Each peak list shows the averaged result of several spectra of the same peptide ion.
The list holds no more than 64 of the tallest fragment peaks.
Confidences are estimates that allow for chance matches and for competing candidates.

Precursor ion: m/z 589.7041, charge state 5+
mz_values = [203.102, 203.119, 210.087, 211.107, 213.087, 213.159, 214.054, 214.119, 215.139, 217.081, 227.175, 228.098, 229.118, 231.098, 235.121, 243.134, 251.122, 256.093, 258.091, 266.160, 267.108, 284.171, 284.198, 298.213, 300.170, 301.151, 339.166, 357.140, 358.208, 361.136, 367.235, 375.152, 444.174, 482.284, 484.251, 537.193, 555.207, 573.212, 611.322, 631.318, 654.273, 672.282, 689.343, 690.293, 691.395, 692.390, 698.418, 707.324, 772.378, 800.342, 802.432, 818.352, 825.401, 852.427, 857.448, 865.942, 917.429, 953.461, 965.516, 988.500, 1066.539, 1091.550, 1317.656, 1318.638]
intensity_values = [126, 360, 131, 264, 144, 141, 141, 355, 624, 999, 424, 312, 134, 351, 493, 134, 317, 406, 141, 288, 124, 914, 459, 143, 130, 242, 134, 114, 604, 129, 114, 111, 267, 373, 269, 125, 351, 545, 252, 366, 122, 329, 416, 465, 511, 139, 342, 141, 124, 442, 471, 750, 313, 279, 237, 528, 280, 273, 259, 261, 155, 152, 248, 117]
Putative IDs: {"DTGSTEVQVALLTAQINHLQGHFAEHK": 0.99}
Mods: none
Bond coverage: 13 of 26
Taxon: Escherichia coli
Fragment annotation:
* 284.171 = y(2) +HK
* 484.251 = y(4) +AE
* 631.318 = y(5) +F
* 211.107 = y(5)+++
* 825.401 = y(7) +GH
* 953.461 = y(8) +Q
* 1066.539 = y(9) +L
* 1317.656 = y(11) +NH
* 865.942 = y(15)++
* 217.081 = b(2) +DT
* 361.136 = b(4) +GS
* 690.293 = b(7) +TEV
* 818.352 = b(8) +Q
* 917.429 = b(9) +V
* 266.160 = y(2)-H2O
* 256.093 = b(3)-H2O
* 444.174 = b(5)-H2O
* 573.212 = b(6)-H2O
* 672.282 = b(7)-H2O
* 800.342 = b(8)-H2O
* 203.102 = int TE-CO
* 213.087 = int TE-H2O
* 215.139 = int LT
* 227.175 = int LL
* 229.118 = int EV
* 231.098 = int TE
* 267.108 = int EH
* 284.198 = int VAL
* 298.213 = int ALL
* 301.151 = int TAQ
* 375.152 = int GSTE
* 1318.638 = y(11) iso1

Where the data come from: organism=Escherichia coli. Note that fragmentation was by HCD.